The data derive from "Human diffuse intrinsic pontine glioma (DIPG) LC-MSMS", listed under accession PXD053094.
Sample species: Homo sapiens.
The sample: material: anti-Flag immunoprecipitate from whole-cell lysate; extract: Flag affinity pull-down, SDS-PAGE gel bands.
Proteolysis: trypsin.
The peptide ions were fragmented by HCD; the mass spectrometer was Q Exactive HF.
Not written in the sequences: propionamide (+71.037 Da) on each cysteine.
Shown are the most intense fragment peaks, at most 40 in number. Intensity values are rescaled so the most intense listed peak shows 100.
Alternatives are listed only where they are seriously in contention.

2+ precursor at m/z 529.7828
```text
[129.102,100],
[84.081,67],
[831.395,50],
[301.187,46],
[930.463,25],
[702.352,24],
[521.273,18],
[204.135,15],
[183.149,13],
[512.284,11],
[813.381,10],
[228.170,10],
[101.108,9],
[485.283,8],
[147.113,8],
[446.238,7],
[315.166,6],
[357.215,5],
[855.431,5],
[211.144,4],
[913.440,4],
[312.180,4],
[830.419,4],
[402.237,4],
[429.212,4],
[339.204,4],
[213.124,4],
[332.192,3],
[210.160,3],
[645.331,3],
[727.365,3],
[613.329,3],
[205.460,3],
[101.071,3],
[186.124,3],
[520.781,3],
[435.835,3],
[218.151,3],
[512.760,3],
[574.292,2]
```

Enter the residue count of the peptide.
A total of 10 residues.

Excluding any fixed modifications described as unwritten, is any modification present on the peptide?
No.

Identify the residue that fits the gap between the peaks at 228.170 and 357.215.
The difference is 129.045, which corresponds to glutamate (E), residue mass 129.043.

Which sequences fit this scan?
KVEGAQNQGK
Match probability: 99%

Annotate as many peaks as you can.
84.08 = K-NH3 immonium, 101.07 = Q immonium, 101.11 = a1, 129.10 = y1-H2O, 147.11 = y1, 186.12 = y2-H2O, 204.14 = y2, 210.16 = b2-H2O, 211.14 = b2-NH3, 228.17 = b2, 315.17 = y3-NH3, 332.19 = y3, 339.20 = b3-H2O, 357.22 = b3, 429.21 = y4-NH3, 446.24 = y4, 520.78 = p-H2O(2+), 521.27 = p-NH3(2+), 574.29 = y5, 613.33 = b6, 645.33 = y6, 702.35 = y7, 813.38 = y8-H2O, 831.40 = y8, 855.43 = b8, 913.44 = y9-NH3, 930.46 = y9

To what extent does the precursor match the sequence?
Calculated m/z 529.7831 implies an error of -0.5 ppm.

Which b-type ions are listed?
b2, b3, b6 and b8.

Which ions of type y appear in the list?
y1, y2, y3, y4, y5, y6, y7, y8 and y9.